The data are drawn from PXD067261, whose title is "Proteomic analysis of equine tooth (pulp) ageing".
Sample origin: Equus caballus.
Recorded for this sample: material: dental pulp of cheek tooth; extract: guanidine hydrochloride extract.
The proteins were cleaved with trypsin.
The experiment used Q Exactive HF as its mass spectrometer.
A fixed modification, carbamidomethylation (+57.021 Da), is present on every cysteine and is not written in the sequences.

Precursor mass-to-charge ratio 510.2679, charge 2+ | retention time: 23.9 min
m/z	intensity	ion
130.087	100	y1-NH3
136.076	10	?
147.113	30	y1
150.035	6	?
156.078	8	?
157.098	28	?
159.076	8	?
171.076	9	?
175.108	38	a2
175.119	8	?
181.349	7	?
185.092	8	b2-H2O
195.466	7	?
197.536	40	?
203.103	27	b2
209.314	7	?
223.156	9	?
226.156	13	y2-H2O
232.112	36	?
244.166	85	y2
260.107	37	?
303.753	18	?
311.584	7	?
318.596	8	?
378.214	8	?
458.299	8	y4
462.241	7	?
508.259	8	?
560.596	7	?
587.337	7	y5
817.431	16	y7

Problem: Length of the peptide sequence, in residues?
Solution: Number of residues: 9.

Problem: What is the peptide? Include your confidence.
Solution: {"TTTEETLPK": "confident"}

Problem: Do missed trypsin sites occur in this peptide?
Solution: No, none.

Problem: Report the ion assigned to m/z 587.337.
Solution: The peak at m/z 587.337 is y5: the last 5 residues (ETLPK), charge 1+.